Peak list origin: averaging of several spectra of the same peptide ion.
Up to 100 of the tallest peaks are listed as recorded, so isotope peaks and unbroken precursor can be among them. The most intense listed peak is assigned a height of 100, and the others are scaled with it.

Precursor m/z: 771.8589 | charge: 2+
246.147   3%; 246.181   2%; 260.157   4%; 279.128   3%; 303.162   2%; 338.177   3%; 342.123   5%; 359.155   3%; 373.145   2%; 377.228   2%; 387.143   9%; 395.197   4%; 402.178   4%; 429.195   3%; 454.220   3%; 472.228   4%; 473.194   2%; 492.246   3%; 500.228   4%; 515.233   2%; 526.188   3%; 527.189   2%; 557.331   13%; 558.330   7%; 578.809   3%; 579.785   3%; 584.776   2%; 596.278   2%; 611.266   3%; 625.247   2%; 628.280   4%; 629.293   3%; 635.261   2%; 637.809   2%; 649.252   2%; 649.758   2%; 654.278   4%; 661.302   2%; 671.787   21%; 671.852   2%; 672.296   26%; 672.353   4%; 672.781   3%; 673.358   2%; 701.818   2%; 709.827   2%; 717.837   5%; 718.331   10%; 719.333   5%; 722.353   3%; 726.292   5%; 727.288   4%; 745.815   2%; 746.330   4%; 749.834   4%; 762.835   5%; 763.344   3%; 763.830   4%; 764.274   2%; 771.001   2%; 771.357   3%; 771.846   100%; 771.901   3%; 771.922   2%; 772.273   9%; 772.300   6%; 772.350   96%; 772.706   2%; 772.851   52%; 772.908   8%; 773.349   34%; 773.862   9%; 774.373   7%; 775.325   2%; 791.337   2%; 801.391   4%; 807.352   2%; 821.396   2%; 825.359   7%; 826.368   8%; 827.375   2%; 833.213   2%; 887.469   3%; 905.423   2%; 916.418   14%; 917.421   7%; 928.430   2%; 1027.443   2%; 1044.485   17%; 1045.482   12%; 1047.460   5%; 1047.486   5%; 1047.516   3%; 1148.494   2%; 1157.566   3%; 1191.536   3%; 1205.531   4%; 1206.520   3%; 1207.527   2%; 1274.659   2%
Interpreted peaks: 246.18 (y2) | 492.25 (y4) | 718.33 (y6) | 1047.46 (y9) | 1148.49 (y10) | 1205.53 (y11) | 671.79 (y12²⁺) | 338.18 (b3) | 395.20 (b4) | 611.27 (b6) | 726.29 (b7) | 825.36 (b8) | 649.25 (b12²⁺) | 807.35 (b8-H2O) | 762.84 (precursor-H2O²⁺) | 771.85 (precursor²⁺) | 342.12 (internal PED) | 649.76 (b12²⁺ 13C) | 672.30 (y12²⁺ 13C) | 719.33 (y6 13C) | 727.29 (b7 13C) | 763.34 (precursor-H2O²⁺ 13C) | 1206.52 (y11 13C) | 1207.53 (y11 13C2)
Candidate: SLHGTDDVPEDMVK
Certainty: very high
Close rivals: none in contention
Mods: none
Formula: C64H103N17O25S
Calculated monoisotopic mass: 1541.7032 Da
Intensity explained: 33%
Bonds covered: 9 of 13
Residues whose order the peaks leave open: S1-L2, P9-E10, D11-M12, V13-K14

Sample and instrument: The specimen is from Zea mays. How were the ions fragmented? By CID.